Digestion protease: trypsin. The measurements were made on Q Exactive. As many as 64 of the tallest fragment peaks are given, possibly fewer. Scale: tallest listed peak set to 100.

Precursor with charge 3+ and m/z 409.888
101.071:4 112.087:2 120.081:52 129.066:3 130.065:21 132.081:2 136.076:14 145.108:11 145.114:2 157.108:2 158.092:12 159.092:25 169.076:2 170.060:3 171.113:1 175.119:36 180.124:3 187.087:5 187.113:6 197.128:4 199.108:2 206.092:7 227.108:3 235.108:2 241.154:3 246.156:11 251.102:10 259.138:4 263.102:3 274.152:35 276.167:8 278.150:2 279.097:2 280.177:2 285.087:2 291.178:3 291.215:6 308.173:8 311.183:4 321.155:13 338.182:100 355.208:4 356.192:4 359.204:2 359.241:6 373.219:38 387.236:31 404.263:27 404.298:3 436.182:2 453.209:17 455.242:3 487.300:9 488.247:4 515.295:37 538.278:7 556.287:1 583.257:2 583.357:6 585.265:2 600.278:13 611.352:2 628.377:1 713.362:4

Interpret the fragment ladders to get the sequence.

Precursor neutral mass is 1226.642 Da (m/z 409.888, charge state 3+).

Reading the y ions from the C-terminus, with water plus a proton (19.018) as the start:
y1 175.119: +156.101 = R
y2 338.182: +163.063 = Y
y3 453.209: +115.027 = D
y4 600.278: +147.069 = F
y5 713.362: +113.084 = L/I
Delta mass, final y ion to intact peptide (MH+): 514.29 = residues left unassigned

Stepping through the b ions from the N-terminus, beginning from a proton (1.007):
b1 274.152: +273.145 = E with the terminal +144.10
b2 387.236: +113.084 = L/I
b3 515.295: +128.059 = Q
b4 628.377: +113.082 = L/I

With a calculated mass of 1226.642 Da, [iTRAQ4plex]-EIQIFDYR is the matched peptide. Telling L from I takes more than these masses.

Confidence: 99%
Peak assignments: 101.07: imm Q | 112.09: imm R-NH3 | 120.08: imm F | 136.08: imm Y | 145.11: whole tag | 157.11: y1-H2O | 158.09: y1-NH3 | 175.12: y1 | 227.11: y3++ | 235.11: int(FD-CO) | 246.16: a1 | 251.10: int(DY-CO) | 263.10: int(FD) | 274.15: b1 | 279.10: int(DY) | 321.16: y2-NH3 | 338.18: y2 | 359.24: a2 | 387.24: b2 | 436.18: y3-NH3 | 453.21: y3 | 487.30: a3 | 515.30: b3 | 583.26: y4-NH3 | 600.28: y4 | 611.35: b4-NH3 | 628.38: b4 | 713.36: y5